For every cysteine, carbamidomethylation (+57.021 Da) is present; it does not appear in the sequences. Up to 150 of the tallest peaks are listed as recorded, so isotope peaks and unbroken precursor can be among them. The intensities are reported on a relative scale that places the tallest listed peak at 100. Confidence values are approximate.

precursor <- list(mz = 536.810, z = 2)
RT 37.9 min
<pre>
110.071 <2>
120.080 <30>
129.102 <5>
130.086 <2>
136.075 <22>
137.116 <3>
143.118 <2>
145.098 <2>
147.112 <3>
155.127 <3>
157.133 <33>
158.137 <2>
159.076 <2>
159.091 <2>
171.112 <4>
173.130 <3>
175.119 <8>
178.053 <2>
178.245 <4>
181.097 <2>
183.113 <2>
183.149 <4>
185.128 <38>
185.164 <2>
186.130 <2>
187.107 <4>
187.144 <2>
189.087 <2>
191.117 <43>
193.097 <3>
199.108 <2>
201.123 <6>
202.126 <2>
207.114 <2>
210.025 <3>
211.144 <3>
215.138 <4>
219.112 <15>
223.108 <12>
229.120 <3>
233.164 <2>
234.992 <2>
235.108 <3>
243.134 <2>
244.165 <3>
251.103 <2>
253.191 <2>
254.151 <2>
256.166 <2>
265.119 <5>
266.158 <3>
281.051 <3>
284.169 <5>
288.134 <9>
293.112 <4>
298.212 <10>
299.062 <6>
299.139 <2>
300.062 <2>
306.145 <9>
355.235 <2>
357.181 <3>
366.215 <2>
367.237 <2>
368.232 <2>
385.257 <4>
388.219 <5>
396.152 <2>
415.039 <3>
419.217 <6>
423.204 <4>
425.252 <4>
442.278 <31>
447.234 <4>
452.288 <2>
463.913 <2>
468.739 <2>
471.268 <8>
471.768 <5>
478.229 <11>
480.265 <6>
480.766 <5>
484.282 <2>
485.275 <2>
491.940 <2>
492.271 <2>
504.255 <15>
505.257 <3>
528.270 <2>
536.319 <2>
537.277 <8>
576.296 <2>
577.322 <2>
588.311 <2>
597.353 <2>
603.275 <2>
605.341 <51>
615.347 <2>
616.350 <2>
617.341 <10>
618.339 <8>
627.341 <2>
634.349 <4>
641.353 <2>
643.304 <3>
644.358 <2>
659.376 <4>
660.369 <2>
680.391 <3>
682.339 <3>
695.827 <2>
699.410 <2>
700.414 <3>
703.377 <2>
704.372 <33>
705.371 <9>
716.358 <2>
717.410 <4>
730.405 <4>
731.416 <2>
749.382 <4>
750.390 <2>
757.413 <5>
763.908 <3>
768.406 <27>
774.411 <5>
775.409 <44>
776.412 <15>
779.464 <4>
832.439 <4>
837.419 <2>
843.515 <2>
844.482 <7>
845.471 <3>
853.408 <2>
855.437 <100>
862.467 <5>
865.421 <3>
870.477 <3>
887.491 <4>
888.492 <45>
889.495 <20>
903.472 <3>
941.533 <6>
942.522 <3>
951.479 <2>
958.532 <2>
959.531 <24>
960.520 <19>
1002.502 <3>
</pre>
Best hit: LALASLGYEK[Label:13C(6)15N(2)] (99%)
Molecular formula: C43[13C]6H81N9[15N]2O15; Calculated monoisotopic mass: 1071.6056 Da; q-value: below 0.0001; From protein: Programmed cell death 6-interacting protein (PDCD6IP, Q8WUM4); Residues: 111-120; Taxon: Homo sapiens; Precursor neutral mass: 1071.605 Da; Order not shown by the fragments: none
Labelled peaks: [(155.127, "y1"), (284.169, "y2"), (447.234, "y3"), (504.255, "y4"), (617.341, "y5"), (704.372, "y6"), (775.409, "y7"), (888.492, "y8"), (959.531, "y9"), (480.265, "y9^2"), (185.128, "b2"), (298.212, "b3"), (137.116, "y1-H2O"), (266.158, "y2-H2O"), (870.477, "y8-H2O"), (471.268, "y9-H2O^2"), (157.133, "a2"), (256.166, "int. ALA"), (136.075, "imm Y"), (158.137, "a2 isotope"), (186.130, "b2 isotope"), (471.768, "y9-H2O^2 isotope"), (480.766, "y9^2 isotope"), (505.257, "y4 isotope"), (618.339, "y5 isotope"), (705.371, "y6 isotope"), (776.412, "y7 isotope"), (889.495, "y8 isotope")]

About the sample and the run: The sample was obtained from Homo sapiens. Sample conditions: strain: PC-3; material: cells; extract: streptavidin pull-down of APEX-biotinylated proteins; silac mix: light empty-vector APEX control and heavy APEX-G3BP1. The protease used was trypsin. Note that the data were acquired on Orbitrap Fusion Lumos with HCD fragmentation.